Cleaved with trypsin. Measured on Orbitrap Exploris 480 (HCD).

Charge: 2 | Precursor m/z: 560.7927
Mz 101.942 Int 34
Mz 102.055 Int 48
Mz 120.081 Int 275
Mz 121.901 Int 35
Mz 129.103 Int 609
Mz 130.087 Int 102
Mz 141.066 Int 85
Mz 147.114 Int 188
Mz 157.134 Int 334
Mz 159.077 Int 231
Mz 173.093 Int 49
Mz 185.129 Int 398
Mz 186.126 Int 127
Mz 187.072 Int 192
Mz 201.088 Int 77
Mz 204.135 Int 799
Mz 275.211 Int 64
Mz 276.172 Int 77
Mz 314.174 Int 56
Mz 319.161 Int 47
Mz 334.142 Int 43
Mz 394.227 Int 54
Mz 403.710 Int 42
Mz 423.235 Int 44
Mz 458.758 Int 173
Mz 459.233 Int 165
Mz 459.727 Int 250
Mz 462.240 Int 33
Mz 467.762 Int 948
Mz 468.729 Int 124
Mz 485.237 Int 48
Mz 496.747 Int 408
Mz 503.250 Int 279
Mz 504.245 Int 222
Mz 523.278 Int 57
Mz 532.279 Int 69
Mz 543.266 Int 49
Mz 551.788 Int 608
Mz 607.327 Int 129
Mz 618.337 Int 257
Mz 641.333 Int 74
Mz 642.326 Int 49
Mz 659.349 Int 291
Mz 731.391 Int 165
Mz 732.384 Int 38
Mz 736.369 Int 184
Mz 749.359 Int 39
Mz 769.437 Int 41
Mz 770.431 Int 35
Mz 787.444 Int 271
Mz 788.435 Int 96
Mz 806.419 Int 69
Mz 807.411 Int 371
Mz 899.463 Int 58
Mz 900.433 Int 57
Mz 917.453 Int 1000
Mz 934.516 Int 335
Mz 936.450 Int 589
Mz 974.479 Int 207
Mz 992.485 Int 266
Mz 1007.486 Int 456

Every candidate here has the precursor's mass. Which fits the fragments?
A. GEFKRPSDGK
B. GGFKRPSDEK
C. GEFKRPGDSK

Option: A; peptide: GEFKRPSDGK.

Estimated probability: 99%
Ion assignments: 102.055 (Imm-E), 120.081 (Imm-F), 129.103 (y1-H2O), 130.087 (y1-NH3), 147.114 (y1), 159.077 (a2), 186.126 (y2-H2O), 187.072 (b2), 204.135 (y2), 276.172 (int FK), 319.161 (y3), 334.142 (b3), 394.227 (y7(2+)), 458.758 (y8-H2O(2+)), 459.233 (b8(2+)), 462.240 (b4), 467.762 (y8(2+)), 485.237 (y5-H2O), 503.250 (y5), 523.278 (y9-H2O(2+)), 532.279 (y9(2+)), 551.788 (p-H2O(2+)), 618.337 (b5), 641.333 (y6-H2O), 642.326 (y6-NH3), 659.349 (y6), 769.437 (y7-H2O), 770.431 (y7-NH3), 787.444 (y7), 900.433 (b8-NH3), 917.453 (b8), 934.516 (y8), 974.479 (b9)